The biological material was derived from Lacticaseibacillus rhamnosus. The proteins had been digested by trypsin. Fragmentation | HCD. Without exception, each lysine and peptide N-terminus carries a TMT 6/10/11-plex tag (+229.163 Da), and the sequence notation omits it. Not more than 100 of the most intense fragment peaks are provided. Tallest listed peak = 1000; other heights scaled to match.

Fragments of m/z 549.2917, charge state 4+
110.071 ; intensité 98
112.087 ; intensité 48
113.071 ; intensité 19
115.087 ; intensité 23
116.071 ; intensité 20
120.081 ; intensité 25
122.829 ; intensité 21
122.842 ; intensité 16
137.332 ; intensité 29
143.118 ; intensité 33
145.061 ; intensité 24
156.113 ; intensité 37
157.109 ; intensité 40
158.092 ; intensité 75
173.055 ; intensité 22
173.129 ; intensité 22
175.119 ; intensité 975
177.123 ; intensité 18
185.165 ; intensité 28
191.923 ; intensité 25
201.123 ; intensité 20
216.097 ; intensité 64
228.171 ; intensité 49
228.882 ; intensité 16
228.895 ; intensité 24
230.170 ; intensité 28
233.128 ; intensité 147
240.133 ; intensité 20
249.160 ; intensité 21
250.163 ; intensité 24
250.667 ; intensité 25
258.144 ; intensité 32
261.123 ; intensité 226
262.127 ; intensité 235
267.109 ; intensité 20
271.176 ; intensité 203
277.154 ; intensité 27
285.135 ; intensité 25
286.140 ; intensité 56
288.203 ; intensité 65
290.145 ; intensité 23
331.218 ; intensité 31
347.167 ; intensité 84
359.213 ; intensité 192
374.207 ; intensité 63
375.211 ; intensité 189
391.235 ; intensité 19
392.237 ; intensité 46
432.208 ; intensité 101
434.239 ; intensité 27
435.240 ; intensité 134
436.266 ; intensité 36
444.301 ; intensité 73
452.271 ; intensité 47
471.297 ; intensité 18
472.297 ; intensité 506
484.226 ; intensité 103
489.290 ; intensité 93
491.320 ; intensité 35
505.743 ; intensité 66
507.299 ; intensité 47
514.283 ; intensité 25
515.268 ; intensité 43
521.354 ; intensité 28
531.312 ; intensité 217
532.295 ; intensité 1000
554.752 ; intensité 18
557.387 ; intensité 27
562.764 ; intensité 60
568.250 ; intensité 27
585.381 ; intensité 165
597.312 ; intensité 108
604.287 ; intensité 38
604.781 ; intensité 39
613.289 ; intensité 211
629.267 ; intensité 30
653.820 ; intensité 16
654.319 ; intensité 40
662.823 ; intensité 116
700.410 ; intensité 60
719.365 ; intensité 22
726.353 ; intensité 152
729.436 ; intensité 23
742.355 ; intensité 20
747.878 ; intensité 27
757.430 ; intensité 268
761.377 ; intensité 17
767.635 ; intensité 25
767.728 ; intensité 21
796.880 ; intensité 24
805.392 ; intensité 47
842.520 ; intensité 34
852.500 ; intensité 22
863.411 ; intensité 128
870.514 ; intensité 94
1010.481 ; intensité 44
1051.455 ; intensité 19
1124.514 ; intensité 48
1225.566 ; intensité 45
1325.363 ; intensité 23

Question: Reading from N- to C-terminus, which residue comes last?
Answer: Arginine (R).

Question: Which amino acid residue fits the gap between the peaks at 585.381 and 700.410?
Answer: Gap: 115.029 | Match: asparagine (N) with deamidation | Residue mass: 115.027

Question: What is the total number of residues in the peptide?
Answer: Residue count: 17.

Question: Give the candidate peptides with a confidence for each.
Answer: ELIN(+0.98)GLVTNFHELHGDR
How sure: high

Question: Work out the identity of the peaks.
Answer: y1 at 175.119, b2 at 472.297, b5 at 757.430, y10(2+) at 613.289, b1 at 359.213, b3 at 585.381, y6 at 726.353, y7 at 863.411, y11(2+) at 662.823, y5 at 597.312, y4 at 484.226, y7(2+) at 432.208, H immonium at 110.071, b6 at 870.514, y3 at 347.167, y1-NH3 at 158.092, a2 at 444.301, y8(2+) at 505.743, internal TN at 216.097, b4 at 700.410, y9(2+) at 562.764, internal IN(+0.98)G at 286.140, y9 at 1124.514, R-NH3 immonium at 112.087, y14(2+) at 805.392, y10 at 1225.566, y8 at 1010.481, y1-H2O at 157.109, y10-NH3(2+) at 604.781, y10-H2O(2+) at 604.287, a6 at 842.520, a1 at 331.218, whole tag at 230.170, a3 at 557.387, y13(2+) at 747.878, internal FH at 285.135, F immonium at 120.081, y14-NH3(2+) at 796.880, internal N(+0.98)G-CO at 145.061, a5 at 729.436, y2 at 290.145, internal VT-CO at 173.129, y12(2+) at 719.365, internal N(+0.98)G at 173.055, b6-H2O at 852.500, internal HE at 267.109, internal VT at 201.123, y11-H2O(2+) at 653.820

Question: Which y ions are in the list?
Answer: y1, y2, y3, y4, y5, y6, y7, y8, y9, y10, y11, y12, y13 and y14.